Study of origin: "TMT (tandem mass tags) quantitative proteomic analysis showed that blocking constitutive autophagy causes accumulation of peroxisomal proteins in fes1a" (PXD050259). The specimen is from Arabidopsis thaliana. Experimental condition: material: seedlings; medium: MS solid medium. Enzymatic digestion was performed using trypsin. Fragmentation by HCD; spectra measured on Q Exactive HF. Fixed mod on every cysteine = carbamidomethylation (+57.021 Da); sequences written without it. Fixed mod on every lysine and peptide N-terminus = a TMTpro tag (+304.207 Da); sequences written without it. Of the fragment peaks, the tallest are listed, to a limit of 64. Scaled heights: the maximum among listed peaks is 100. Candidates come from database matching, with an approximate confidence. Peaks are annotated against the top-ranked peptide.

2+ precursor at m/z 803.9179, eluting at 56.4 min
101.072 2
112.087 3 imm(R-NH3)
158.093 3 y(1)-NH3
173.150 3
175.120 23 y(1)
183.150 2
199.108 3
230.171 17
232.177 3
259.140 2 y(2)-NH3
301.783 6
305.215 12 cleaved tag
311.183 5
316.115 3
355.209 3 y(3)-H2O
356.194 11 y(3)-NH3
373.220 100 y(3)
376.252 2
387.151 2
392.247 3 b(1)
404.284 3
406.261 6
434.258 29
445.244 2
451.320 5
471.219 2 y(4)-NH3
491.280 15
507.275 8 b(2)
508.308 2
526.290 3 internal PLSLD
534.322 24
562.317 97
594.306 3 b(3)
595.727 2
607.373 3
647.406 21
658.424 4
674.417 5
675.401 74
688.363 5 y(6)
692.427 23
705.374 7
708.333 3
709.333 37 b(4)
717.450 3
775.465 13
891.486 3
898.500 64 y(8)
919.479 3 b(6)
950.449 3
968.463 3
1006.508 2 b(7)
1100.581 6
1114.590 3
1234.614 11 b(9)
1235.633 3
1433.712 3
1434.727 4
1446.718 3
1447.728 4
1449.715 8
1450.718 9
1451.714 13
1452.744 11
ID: SDSDPLSLDPTR (confidence 99%)
Modified residues: only the fixed ones; Calculated monoisotopic mass: 1605.8171 Da; Precursor mass error: +2.6 ppm; Intensity explained: 39%; Cleavages seen: 8 of 11; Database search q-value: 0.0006; Neutral mass: 1605.821 Da; Stretches of unproven order: P5-L6, L8-D9, P10-T11